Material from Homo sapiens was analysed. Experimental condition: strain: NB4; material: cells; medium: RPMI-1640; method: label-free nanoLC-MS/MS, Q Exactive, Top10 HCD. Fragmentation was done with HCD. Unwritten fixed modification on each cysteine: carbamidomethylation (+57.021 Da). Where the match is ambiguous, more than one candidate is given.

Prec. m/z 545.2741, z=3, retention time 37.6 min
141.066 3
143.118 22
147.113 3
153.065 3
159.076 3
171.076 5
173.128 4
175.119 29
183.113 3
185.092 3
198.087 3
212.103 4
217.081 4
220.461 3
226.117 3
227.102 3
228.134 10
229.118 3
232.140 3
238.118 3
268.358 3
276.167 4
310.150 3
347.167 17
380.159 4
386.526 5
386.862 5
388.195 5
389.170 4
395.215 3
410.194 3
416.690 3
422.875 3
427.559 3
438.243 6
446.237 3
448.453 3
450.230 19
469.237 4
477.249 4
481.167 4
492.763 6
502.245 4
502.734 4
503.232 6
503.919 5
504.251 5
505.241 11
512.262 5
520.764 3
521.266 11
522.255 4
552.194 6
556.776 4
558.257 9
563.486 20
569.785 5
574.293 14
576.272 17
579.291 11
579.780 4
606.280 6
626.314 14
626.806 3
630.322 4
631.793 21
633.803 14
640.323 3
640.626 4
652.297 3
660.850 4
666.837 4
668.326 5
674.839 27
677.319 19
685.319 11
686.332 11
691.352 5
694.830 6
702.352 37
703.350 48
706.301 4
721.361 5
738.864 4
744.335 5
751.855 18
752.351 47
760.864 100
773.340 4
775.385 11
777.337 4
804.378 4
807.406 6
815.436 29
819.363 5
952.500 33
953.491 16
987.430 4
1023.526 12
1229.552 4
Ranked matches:
1. IN[Deamidated]GPNNAHIQQVGDR 99%
Modifications: deamidation on N2
Chemical formula: C67H108N24O24
Monoisotopic mass: 1632.7968 Da
Intensity explained: 52%
Bonds covered: 12 of 14
Precursor neutral mass: 1632.800 Da
Fragment assignments: y(1) at 175.119, internal-PN at 212.103, internal-QV at 228.134, b(2) at 229.118, y(3) at 347.167, b(8)++ at 410.194, y(4) at 446.237, y(12)+++ at 450.230, y(13)+++ at 469.237, y(5) at 574.293, y(11)++ at 626.314, y(12)++ at 674.839, y(6)-NH3 at 685.319, y(13)-NH3++ at 694.830, y(6) at 702.352, y(13)++ at 703.350, y(14)-H2O++ at 751.855, y(14)-NH3++ at 752.351, y(14)++ at 760.864, y(7) at 815.436, y(8) at 952.500, y(9) at 1023.526